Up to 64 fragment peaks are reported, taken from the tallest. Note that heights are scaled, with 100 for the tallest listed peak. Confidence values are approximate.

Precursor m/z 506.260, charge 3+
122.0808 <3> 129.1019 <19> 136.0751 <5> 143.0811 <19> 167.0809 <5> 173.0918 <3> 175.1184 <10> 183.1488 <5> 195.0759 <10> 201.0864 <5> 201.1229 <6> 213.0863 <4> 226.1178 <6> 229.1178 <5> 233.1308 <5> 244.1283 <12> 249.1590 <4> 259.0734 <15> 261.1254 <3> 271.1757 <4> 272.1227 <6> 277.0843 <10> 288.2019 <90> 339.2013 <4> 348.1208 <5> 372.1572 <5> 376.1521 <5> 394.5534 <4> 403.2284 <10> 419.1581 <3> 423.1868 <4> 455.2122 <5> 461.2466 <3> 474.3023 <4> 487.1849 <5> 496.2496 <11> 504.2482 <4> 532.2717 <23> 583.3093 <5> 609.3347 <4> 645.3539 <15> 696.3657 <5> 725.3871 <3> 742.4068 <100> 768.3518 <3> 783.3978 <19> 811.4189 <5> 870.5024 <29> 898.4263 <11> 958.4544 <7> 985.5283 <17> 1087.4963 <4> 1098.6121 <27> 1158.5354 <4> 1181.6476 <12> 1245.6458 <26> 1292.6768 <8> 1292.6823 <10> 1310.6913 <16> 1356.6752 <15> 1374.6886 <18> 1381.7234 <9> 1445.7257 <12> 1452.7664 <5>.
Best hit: AAEM(+15.99)LDKPIEDLR
Estimated probability: 0.99
Formula: C64H109N17O23S; Theoretical neutral mass: 1515.7603 Da; Share of listed intensity explained: 74%; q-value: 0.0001; Protein's organism: Staphylococcus aureus; Precursor neutral mass: 1515.758 Da; Order taken from the database: none
Assigned peaks:
143.0811 → b(2)
173.0918 → int. AE-CO
175.1184 → y(1)
201.0864 → int. AE
201.1229 → int. LD-CO
229.1178 → int. LD
233.1308 → int. M(+15.99)L-CO
244.1283 → a(3)
259.0734 → int. EM(+15.99)-H2O
261.1254 → int. M(+15.99)L
271.1757 → y(2)-NH3
272.1227 → b(3)
277.0843 → int. EM(+15.99)
288.2019 → y(2)
348.1208 → int. AEM(+15.99)
376.1521 → int. M(+15.99)LD
403.2284 → y(3)
419.1581 → b(4)
455.2122 → int. PIED
504.2482 → int. M(+15.99)LDK
532.2717 → y(4)
645.3539 → y(5)
725.3871 → y(6)-NH3
742.4068 → y(6)
870.5024 → y(7)
985.5283 → y(8)
1098.6121 → y(9)
1181.6476 → y(10)-CH4SO
1245.6458 → y(10)
1310.6913 → y(11)-CH4SO
1356.6752 → y(11)-H2O
1374.6886 → y(11)
1381.7234 → y(12)-CH4SO
1445.7257 → y(12)

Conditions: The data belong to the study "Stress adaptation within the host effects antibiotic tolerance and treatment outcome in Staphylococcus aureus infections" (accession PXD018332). This one is from Staphylococcus aureus. The study asks how host-mediated stress (acidic pH, neutrophils, murine abscesses) and antibiotic treatment promote antibiotic-tolerant persisters in Staphylococcus aureus. Proteomics of insoluble protein fractions was used to link protein aggregation with dormancy and regrowth. Experimental condition: extract: insoluble protein fraction, trypsin digest. Digested with trypsin. The spectra were recorded on Q Exactive.